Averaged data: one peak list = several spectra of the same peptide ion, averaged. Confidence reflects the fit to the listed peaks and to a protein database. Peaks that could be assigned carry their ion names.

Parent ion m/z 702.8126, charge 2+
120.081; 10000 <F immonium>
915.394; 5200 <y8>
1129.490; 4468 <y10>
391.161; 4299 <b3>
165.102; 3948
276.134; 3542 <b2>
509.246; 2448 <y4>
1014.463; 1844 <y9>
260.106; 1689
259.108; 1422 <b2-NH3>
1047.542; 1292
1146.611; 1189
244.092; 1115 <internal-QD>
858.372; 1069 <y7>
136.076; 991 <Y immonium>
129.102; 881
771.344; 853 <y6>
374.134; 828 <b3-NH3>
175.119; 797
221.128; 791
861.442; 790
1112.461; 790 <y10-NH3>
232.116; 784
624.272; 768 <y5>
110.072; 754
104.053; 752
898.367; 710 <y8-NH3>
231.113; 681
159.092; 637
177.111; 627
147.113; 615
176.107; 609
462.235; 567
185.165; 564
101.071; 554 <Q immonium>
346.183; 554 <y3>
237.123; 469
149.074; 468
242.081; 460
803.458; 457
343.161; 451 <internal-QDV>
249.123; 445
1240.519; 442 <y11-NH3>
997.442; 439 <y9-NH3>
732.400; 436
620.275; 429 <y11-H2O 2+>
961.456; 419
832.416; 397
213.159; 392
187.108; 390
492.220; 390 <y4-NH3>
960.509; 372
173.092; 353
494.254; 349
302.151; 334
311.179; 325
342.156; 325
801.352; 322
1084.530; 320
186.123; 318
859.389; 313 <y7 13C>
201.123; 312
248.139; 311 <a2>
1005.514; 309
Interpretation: FQDVGSFDYGRN (confidence 99%)
Molecular formula: C62H85N17O21
Monoisotopic mass: 1403.6106 Da
Matched intensity: 63%
Protein: Outer membrane porin C (ompC, P06996)
Position in protein: 103-114
Taxon: Escherichia coli
Residues the ladder does not order: F1-Q2, G10-N12

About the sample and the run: The sample originates from Escherichia coli. Fragment ions were generated by HCD.